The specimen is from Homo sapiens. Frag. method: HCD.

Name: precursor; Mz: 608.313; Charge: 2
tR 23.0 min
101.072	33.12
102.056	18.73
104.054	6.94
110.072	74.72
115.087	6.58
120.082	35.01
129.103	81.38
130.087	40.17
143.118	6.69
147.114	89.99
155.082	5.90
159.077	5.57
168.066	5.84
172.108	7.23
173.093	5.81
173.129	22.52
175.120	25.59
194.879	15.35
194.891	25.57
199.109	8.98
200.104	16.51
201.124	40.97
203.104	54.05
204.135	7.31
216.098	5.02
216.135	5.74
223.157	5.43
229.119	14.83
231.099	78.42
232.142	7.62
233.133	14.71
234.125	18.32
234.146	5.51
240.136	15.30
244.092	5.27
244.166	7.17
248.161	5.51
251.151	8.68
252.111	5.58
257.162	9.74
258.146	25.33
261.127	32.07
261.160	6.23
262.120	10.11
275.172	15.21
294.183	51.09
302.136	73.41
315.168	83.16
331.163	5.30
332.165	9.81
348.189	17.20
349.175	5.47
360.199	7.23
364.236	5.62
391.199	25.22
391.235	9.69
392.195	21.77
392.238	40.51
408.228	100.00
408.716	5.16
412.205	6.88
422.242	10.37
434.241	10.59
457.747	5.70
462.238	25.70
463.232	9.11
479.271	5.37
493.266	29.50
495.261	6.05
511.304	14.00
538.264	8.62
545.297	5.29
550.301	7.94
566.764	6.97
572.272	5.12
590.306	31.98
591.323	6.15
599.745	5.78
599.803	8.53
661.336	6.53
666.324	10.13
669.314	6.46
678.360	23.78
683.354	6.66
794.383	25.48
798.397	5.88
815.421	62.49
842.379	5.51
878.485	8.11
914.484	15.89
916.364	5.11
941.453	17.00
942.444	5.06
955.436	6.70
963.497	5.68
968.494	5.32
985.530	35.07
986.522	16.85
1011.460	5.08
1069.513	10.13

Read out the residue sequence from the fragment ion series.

A precursor at m/z 608.313 with charge 2+ means a neutral mass of 1214.611 Da.

y series, reading in from the C-terminus, initial value water plus a proton (19.018):
y1 147.114: +128.096 = K
y2 275.172: +128.058 = Q
y3 422.242: +147.070 = F
y4 550.301: +128.059 = Q
y5 678.360: +128.059 = Q
y6 815.421: +137.061 = H
y7 914.484: +99.063 = V
y8 985.530: +71.046 = A
From the last y ion to the whole peptide (MH+): 230.09 = maybe E + T; order not shown

Here is the b series, read from the N-terminus and starting from a proton (1.007):
b2 231.099: +230.092 = maybe E + T, or M + V; order not shown
b3 302.136: +71.037 = A
b5 538.264: +236.128 = maybe H + V; order not shown
b6 666.324: +128.060 = Q
b7 794.383: +128.059 = Q
b8 941.453: +147.070 = F
b9 1069.513: +128.060 = Q
MH+ minus water minus the last b ion: 128.10 = K

Partial sequence: (230.092 Da)AVHQQFQK.

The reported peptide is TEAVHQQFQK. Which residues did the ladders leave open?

TE accounts for the 230.092 gap (calc. 230.090).
The peptide's calculated mass is 1214.604 Da.

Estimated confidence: secure, 99%
Marked peaks: y1 +K = 147.114, y2 +Q = 275.172, y3 +F = 422.242, y4 +Q = 550.301, y5 +Q = 678.360, y6 +H = 815.421, y7 +V = 914.484, y7(2+) = 457.747, y8 +A = 985.530, y8(2+) = 493.266, b2 +TE = 231.099, b3 +A = 302.136, b5 +VH = 538.264, b6 +Q = 666.324, b7 +Q = 794.383, b8 +F = 941.453, b9 +Q = 1069.513, y1-H2O = 129.103, y1-NH3 = 130.087, y2-H2O = 257.162, y2-NH3 = 258.146, y5-NH3 = 661.336, y6-NH3 = 798.397, y8-NH3 = 968.494, a2 = 203.104, prec-NH3(2+) = 599.803, imm. Q = 101.072, imm. E = 102.056, imm. H = 110.072, imm. F = 120.082